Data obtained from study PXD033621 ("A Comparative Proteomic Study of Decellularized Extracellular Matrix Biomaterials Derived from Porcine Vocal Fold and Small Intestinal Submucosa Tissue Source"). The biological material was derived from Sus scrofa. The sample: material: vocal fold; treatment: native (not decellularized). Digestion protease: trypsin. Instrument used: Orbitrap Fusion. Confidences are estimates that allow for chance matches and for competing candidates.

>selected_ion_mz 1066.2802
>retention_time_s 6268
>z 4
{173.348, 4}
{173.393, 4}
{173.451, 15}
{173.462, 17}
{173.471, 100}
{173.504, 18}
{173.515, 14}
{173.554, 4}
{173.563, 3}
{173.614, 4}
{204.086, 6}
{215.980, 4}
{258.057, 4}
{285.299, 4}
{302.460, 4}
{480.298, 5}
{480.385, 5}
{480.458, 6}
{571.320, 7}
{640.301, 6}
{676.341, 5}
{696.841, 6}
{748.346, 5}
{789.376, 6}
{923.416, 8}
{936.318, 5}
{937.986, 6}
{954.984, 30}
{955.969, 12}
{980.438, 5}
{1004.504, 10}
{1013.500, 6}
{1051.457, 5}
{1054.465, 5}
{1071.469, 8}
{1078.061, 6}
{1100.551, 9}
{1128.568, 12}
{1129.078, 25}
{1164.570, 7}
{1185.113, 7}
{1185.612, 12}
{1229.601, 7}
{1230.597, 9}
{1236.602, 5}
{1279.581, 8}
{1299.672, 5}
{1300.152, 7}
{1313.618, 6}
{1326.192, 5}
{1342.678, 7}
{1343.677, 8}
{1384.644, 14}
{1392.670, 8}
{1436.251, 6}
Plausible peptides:
#1 KGDTQETYGALDLGGASTQITFVPQNQVLESPENTLHFR 0.90
Modifications: none
Monoisotopic mass: 4261.0927 Da
Error: -0.2 ppm
Cleavages seen: 17 of 38
Observed mass: 4261.092 Da
Annotation: 640.30 (b12²⁺), 696.84 (b13²⁺), 789.38 (b16²⁺), 923.42 (b8), 954.98 (y16²⁺), 980.44 (b9), 1004.50 (y17²⁺), 1013.50 (y8), 1051.46 (b10), 1078.06 (y18²⁺), 1100.55 (y9), 1128.57 (y19²⁺), 1129.08 (y19²⁺ M+1), 1164.57 (b11), 1185.11 (y20²⁺), 1185.61 (y20²⁺ M+1), 1229.60 (y10), 1230.60 (y10 M+1), 1279.58 (b12), 1299.67 (y22²⁺), 1342.68 (y11), 1343.68 (y11 M+1), 1392.67 (b13)